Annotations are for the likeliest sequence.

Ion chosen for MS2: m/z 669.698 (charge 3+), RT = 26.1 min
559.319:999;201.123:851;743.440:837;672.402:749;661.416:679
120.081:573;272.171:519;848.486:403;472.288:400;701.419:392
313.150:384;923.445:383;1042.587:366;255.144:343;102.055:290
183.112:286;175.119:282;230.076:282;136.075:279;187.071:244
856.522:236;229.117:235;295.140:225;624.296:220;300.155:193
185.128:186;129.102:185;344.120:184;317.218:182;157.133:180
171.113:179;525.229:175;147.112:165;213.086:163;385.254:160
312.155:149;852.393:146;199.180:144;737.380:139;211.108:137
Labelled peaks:
* 175.12 = y1
* 272.17 = y2
* 385.25 = y3
* 472.29 = y4
* 559.32 = y5
* 672.40 = y6
* 743.44 = y7
* 856.52 = y8
* 1042.59 = y10
* 229.12 = b2
* 255.14 = y2-NH3
* 211.11 = b2-H2O
* 102.06 = a1
* 201.12 = a2
* 157.13 = int IA-CO
* 171.11 = int LG
* 185.13 = int IA
* 187.07 = int GE
* 213.09 = int PD
* 295.14 = int PTN-H2O
* 300.16 = int LGE
* 312.16 = int PDV
* 313.15 = int PTN
* 525.23 = int PTNPD
* 624.30 = int PTNPDV
Candidate: EVPTNPDVLGEIALSSLPR - 0.99
Modifications: none | Formula: C88H147N23O30 | Matched intensity: 66% | Bond coverage: 10 of 18 | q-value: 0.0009 | Measured neutral mass: 2006.072 Da | Residues the ladder does not order: E1-V2, P3-L9, G10-E11

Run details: Protease used: trypsin. Acquired on Q Exactive HF with HCD.